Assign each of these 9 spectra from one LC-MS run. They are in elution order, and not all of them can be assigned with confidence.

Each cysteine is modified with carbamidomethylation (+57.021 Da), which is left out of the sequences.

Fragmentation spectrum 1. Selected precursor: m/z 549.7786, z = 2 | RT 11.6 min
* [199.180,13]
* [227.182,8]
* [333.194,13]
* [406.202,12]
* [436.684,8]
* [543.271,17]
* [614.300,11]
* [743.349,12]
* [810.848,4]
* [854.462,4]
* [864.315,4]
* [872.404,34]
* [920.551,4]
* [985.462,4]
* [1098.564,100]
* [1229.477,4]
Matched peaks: 406.202: y4; 543.271: y5 +H; 614.300: y6 +A; 743.349: y7 +E; 872.404: y8 +E; 436.684: y8^2+; 985.462: y9 +I; 227.182: b2 +II; 199.180: a2; 1098.564: precursor
Top candidate: IIEEAHSSGR 0.99
Monoisotopic mass: 1097.5465 Da; Precursor mass error: -3.5 ppm; Stretches of unproven order: S7-R10

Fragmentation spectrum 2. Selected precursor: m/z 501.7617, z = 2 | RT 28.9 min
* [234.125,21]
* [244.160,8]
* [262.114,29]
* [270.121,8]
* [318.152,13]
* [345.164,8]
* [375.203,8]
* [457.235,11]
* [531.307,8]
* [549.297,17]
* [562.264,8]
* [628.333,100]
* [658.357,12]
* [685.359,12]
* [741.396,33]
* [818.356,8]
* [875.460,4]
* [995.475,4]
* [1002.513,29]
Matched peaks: 375.203: y3 +AER; 531.307: y4 +R; 628.333: b5; 1002.513: precursor
Top candidate: M[+15.9949]NLPRAER 0.90
Monoisotopic mass: 1001.5076 Da; Precursor mass error: +1.2 ppm; Stretches of unproven order: M1-P4, A6-R8

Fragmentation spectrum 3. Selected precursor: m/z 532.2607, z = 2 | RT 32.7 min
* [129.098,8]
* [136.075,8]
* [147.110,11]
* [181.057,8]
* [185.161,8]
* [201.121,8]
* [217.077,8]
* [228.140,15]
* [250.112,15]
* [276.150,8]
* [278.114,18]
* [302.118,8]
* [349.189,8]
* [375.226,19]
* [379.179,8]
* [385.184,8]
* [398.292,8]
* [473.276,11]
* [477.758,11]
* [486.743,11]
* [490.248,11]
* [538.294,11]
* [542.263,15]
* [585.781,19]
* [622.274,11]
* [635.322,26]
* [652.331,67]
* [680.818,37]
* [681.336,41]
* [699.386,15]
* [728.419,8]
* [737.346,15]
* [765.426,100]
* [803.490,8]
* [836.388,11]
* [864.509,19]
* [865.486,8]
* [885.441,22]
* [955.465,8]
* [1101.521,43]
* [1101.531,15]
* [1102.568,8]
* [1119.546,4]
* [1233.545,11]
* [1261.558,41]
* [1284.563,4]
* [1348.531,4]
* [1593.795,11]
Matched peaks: none
Top candidate: unidentified

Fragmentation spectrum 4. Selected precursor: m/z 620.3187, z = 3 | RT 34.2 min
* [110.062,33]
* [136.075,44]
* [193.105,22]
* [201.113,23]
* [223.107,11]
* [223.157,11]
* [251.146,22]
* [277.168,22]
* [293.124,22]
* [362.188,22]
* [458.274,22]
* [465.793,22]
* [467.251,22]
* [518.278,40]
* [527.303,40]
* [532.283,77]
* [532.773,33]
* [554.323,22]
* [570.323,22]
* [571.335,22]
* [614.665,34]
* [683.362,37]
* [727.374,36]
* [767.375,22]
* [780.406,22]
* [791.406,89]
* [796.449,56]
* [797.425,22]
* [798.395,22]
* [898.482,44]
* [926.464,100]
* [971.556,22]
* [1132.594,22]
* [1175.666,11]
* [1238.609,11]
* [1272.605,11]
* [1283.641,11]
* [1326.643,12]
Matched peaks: 683.362: y5; 796.449: y6 +I; 467.251: y7^2+ +H; 1132.594: y9 +AQ; 527.303: b5; 727.374: b7 +AE; 798.395: b8 +A; 926.464: b9 +Q; 532.283: b10^2+ +H; 791.406: b14^2+; 780.406: b8-H2O; 898.482: a9; 614.665: precursor-NH3^3+; 136.075: immonium Y
Top candidate: RTPATAEAQHIIYEMK 0.90
Monoisotopic mass: 1857.9407 Da; Precursor mass error: -3.5 ppm; Stretches of unproven order: R1-T5, A6-E7, I12-E14, M15-K16

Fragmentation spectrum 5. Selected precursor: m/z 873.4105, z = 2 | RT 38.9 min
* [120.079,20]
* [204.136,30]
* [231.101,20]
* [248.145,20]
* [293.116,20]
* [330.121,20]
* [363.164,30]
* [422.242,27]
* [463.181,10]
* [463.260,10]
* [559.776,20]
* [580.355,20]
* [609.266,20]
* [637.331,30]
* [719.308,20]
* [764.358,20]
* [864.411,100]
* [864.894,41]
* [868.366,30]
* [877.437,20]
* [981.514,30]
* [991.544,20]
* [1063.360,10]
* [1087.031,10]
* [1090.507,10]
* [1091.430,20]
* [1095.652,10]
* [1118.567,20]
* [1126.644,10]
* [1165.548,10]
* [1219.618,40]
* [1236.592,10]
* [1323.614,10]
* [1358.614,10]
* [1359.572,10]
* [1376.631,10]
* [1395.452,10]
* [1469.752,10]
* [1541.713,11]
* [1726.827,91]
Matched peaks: 204.136: y2 +GK; 422.242: y4 +AF; 637.331: y7 +GAS; 868.366: y9 +CA; 981.514: y10 +I; 1118.567: y11 +H; 559.776: y11^2+; 1219.618: y12 +T; 1469.752: y14 +SY; 363.164: b3 +QFS; 764.358: b6 +YTH; 877.437: b7 +I; 1165.548: b10 +CAG; 1236.592: b11 +A; 1323.614: b12 +S; 1541.713: b14 +AF; 609.266: b5-H2O; 1090.507: b9-H2O; 1091.430: b9-NH3; 1376.631: b13-H2O; 248.145: a2; 864.411: precursor-NH3^2+; 120.079: immonium F
Top candidate: QFSYTHICAGASAFGK selected as M+1 0.90
Monoisotopic mass: 1743.8039 Da; Stretches of unproven order: Q1-F2, C8-A9, A13-F14, G15-K16

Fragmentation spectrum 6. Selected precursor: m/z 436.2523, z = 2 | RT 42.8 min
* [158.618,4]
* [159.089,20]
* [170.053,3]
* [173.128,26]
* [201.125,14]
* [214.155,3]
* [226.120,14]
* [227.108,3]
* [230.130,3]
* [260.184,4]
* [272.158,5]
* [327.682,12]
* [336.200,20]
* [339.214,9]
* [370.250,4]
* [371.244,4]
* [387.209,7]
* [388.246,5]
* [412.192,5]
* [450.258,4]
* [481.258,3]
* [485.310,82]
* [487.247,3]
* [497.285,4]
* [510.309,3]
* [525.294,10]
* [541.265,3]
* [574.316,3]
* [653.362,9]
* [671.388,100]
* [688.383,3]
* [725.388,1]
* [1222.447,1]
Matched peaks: 388.246: y3 +QIK; 485.310: y4 +P; 671.388: y5 +W; 336.200: y5^2+; 201.125: b2 +SL; 387.209: b3 +W; 725.388: b6 +PQI; 370.250: y3-H2O; 327.682: y5-NH3^2+; 173.128: a2; 226.120: internal PQ; 412.192: internal WPQ; 159.089: immonium W
Top candidate: SLWPQIK 0.70

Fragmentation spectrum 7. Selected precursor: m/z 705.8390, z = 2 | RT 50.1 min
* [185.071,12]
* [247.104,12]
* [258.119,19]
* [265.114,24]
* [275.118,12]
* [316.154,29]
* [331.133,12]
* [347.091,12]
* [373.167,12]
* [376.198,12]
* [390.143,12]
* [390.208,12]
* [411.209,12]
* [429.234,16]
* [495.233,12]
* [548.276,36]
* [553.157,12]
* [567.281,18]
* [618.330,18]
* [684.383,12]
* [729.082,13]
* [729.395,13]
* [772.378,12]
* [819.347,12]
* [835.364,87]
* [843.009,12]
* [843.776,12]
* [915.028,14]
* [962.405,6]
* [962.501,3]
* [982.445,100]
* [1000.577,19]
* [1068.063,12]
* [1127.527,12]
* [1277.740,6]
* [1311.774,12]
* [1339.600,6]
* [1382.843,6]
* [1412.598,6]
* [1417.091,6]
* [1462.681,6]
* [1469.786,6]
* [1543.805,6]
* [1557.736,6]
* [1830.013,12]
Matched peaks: 390.208: y3 +TNR; 618.330: y5 +EV; 835.364: y7 +GC; 982.445: y8 +F; 548.276: y9^2+ +L; 316.154: b3 +SLD; 429.234: b4 +L; 411.209: b4-H2O
Top candidate: SLDLFGCEVTNR 0.80

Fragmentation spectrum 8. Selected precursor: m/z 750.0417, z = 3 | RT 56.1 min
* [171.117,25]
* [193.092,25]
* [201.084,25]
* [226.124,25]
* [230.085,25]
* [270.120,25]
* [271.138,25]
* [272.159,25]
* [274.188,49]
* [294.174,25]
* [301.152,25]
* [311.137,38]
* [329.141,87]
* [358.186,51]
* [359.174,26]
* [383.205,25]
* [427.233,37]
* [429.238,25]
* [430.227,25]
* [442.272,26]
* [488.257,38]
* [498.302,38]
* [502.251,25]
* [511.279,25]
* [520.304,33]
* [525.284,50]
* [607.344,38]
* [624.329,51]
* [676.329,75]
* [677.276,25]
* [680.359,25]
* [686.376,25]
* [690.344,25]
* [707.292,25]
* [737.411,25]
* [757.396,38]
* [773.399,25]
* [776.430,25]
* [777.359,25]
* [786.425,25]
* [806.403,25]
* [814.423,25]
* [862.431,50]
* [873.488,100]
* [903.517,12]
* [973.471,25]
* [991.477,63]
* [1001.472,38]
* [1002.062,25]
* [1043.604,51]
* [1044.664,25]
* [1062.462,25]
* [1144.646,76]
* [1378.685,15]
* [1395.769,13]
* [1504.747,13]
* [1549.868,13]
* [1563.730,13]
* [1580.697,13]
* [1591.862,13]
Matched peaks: 274.188: y2 +VR; 676.329: y6; 862.431: y8 +SV; 991.477: y9 +E; 329.141: b3 +NDV; 757.396: y7-H2O; 973.471: y9-H2O; 311.137: b3-H2O; 624.329: b6-H2O; 301.152: a3; 429.238: internal DVIT; 430.227: internal TVQT; 442.272: internal ITVQ
Top candidate: NDVITVQTPAFAESVTEGDVR 0.90
Monoisotopic mass: 2247.1019 Da; Precursor mass error: +0.6 ppm; Stretches of unproven order: N1-V3, I4-A12, S14-V15, T16-D19, V20-R21

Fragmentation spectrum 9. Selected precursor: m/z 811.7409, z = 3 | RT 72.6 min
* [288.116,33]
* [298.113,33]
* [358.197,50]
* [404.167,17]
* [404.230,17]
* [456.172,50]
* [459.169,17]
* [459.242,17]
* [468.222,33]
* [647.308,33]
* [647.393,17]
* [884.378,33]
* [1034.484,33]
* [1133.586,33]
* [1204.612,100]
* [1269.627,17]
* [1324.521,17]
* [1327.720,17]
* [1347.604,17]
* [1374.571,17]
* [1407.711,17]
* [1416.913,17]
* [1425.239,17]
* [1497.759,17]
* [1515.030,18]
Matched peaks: 358.197: y3 +PNK; 459.242: y4 +T; 647.308: y6 +TS; 1034.484: y9 +CQV; 1133.586: y10 +V; 1204.612: y11 +A
Top candidate: [+42.0106]-SSSTSWELPLVAVCQVTSTPNK 0.60

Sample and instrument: Digestion enzyme: trypsin.